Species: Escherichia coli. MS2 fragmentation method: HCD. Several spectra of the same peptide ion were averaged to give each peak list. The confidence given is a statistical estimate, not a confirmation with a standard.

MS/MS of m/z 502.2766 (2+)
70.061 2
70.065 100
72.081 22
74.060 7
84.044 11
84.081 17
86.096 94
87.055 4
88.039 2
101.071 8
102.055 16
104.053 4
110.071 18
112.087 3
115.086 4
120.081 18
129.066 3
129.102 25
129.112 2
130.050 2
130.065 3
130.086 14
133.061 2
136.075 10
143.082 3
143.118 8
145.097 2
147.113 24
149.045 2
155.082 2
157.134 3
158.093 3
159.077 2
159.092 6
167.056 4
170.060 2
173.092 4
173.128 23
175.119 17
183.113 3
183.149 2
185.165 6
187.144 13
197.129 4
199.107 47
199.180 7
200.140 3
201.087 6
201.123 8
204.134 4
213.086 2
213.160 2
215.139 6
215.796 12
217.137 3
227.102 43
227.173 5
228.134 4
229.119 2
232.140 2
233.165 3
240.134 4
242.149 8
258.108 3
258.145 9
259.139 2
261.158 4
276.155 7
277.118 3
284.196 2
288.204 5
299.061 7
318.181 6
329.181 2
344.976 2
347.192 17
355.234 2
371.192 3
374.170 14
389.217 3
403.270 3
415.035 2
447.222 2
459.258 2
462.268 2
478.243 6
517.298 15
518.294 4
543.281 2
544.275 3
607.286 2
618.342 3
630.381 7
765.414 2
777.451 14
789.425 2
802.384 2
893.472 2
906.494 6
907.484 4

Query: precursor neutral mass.
Multiplying (m/z − 1.00728) by 2 gives a neutral mass of 1002.539 Da.

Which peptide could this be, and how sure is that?
PEFIGIAEK (prob. 99%)

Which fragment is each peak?
- 70.065: immonium P
- 84.044: immonium E-H2O
- 84.081: immonium K-NH3
- 86.096: immonium L/I
- 102.055: immonium E
- 120.081: immonium F
- 129.102: y1-H2O
- 130.086: y1-NH3
- 147.113: y1
- 173.092: internal-AE-CO
- 199.107: a2
- 201.087: internal-AE
- 227.102: b2
- 233.165: internal-FI-CO
- 242.149: internal-GIA
- 258.145: y2-H2O
- 261.158: internal-FI
- 276.155: y2
- 277.118: internal-EF
- 284.196: internal-IGI
- 318.181: internal-FIG
- 329.181: y3-H2O
- 347.192: y3
- 355.234: internal-IGIA
- 371.192: internal-GIAE
- 374.170: b3
- 447.222: internal-EFIG
- 517.298: y5
- 518.294: y5 13C
- 544.275: b5
- 630.381: y6
- 777.451: y7
- 906.494: y8
- 907.484: y8 13C

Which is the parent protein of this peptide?
Tryptophan-specific transport protein (mtr, P0AAD2), residues 254 to 262.

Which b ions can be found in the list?
b2, b3 and b5.

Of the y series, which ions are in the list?
y1, y2, y3, y5, y6, y7 and y8.

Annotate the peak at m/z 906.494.
For m/z 906.494, the assignment is y8: the last 8 residues (EFIGIAEK), charge 1+.